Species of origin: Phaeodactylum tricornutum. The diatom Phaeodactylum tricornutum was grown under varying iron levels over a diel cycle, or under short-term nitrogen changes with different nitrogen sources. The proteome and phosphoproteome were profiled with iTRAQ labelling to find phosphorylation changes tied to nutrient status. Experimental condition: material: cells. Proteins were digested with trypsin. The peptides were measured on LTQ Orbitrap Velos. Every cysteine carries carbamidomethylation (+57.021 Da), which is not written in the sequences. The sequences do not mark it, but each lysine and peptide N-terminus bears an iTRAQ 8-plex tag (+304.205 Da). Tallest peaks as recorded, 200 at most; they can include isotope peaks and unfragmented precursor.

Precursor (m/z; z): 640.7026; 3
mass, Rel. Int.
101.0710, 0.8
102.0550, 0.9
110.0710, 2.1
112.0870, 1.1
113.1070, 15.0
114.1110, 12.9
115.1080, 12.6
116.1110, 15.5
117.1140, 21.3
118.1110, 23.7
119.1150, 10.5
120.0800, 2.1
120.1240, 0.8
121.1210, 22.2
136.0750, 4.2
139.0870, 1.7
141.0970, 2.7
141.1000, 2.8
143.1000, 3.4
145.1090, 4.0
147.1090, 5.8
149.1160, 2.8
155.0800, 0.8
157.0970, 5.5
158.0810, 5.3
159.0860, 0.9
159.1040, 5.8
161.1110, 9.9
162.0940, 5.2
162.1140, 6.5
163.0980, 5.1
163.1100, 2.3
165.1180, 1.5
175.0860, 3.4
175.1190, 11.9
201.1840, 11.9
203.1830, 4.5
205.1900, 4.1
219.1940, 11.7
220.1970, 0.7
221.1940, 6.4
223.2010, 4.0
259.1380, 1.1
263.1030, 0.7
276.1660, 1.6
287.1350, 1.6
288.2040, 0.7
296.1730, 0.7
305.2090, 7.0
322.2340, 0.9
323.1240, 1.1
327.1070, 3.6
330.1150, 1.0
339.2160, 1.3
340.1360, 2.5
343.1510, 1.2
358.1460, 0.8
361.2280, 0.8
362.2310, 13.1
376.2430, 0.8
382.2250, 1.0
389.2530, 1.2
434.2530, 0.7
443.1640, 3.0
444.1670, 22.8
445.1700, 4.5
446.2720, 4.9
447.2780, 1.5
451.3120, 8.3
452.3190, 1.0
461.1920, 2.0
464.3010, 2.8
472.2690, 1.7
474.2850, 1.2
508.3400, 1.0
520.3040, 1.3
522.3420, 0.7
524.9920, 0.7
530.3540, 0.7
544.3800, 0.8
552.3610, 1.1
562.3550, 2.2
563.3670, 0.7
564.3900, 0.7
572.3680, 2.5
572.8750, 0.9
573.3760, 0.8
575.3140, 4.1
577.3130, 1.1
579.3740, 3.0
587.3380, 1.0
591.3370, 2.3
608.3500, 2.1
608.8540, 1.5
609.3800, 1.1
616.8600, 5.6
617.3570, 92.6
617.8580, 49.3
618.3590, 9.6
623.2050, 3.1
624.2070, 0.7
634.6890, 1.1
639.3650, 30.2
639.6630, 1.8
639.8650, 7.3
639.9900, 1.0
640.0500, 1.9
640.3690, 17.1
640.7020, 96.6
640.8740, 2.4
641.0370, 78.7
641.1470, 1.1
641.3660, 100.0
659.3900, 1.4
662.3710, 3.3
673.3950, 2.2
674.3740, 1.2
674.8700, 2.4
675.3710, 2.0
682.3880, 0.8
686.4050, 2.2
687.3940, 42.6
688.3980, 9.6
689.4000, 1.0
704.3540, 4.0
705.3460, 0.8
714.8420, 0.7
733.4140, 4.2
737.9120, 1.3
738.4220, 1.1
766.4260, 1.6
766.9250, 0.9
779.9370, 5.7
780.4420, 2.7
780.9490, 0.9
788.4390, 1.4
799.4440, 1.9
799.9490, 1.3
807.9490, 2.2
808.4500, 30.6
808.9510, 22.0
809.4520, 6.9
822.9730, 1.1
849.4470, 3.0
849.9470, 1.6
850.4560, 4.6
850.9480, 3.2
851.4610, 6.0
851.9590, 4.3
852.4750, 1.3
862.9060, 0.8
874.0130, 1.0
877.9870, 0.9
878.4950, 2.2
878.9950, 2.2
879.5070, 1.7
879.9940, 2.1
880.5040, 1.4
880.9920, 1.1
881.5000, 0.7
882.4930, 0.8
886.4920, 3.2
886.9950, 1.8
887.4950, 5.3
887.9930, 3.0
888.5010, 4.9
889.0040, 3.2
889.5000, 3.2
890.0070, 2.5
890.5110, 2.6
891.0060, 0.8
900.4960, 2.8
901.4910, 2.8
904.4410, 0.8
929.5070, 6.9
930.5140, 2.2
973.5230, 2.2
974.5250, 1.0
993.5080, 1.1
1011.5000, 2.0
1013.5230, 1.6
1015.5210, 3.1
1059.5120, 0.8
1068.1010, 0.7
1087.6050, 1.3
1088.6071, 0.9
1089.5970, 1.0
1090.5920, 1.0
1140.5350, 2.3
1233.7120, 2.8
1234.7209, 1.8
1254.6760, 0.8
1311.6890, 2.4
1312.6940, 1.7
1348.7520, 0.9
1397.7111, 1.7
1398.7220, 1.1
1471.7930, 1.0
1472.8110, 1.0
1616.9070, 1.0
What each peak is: 641.37 = precursor+++ 2nd isotope, 640.70 = precursor+++, 617.36 = y_8++, 641.04 = precursor+++ isotope, 617.86 = y_8++ isotope, 687.39 = b_4+, 118.11 = reporter ion, 121.12 = reporter ion, 117.11 = reporter ion, 116.11 = reporter ion, 113.11 = reporter ion, 362.23 = b_1+, 114.11 = reporter ion, 115.11 = reporter ion, 175.12 = y_1+, 119.12 = reporter ion, 618.36 = y_8++ 2nd isotope, 688.40 = b_4+ isotope, 305.21 = tag ion, 779.94 = y_11++, 446.27 = y_4+, 575.31 = y_5+, 704.35 = y_6+, 1233.71 = y_8+, 780.44 = y_11++ isotope, 572.37 = b_3+, 674.87 = y_9++, 673.40 = b_7++, 608.35 = y_8-H2O++, 675.37 = y_9++ isotope, 1234.72 = y_8+ isotope, 276.17 = y_2+, 766.43 = b_9++, 447.28 = y_4+ isotope, 608.85 = y_8-H2O++ isotope, 788.44 = internal-PKEE, 737.91 = b_8++, 389.25 = y_3+, 112.09 = immonium R-NH3, 822.97 = b_10++, 259.14 = y_2-NH3+, 689.40 = b_4+ 2nd isotope, 766.93 = b_9++ isotope, 780.95 = y_11++ 2nd isotope, 102.06 = immonium E, 1348.75 = y_9+, 544.38 = a_3+, 573.38 = b_3+ isotope
Possible sequences:
#1 GPLDPKEEGITR - 99%
Chemical formula: C70[13C]14H142N22[15N]2O26
Calculated mass: 1919.0937 Da
Share of listed intensity explained: 59%
Cleavages seen: 9 of 11
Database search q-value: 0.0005
Protein match: Myosin D (C6JVY6)
Position in protein: 791-802
Taxon: Phaeodactylum tricornutum